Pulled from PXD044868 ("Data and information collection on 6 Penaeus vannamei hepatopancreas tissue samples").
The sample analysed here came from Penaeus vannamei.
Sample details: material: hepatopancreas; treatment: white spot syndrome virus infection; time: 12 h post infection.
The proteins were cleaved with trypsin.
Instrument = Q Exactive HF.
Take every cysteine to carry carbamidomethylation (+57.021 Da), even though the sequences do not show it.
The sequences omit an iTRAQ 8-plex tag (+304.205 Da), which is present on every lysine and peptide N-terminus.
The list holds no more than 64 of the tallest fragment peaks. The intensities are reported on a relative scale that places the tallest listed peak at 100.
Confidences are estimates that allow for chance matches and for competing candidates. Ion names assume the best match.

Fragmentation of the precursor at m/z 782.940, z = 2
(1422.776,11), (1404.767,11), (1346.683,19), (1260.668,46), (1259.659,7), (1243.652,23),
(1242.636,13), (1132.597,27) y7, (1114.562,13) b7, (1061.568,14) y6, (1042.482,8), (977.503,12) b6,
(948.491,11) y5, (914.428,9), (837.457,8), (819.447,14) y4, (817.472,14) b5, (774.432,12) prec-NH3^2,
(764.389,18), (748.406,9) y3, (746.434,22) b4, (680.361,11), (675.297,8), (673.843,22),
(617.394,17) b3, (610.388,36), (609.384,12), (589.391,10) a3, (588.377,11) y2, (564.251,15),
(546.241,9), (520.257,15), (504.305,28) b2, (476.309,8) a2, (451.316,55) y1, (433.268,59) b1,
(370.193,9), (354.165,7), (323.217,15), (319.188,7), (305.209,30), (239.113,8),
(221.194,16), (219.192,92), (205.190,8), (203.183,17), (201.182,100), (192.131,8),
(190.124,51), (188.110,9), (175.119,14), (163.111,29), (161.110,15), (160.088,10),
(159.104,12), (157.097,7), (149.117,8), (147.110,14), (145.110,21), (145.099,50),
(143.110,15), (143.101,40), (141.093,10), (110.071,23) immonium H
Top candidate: QALEACHK, 99%
Mods: only the fixed ones | Elemental formula: C53[13C]14H113N19[15N]2O19S | Calculated monoisotopic mass: 1563.8653 Da | Explained intensity: 28% | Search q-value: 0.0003 | Observed mass: 1563.865 Da | Residues the ladder does not order: none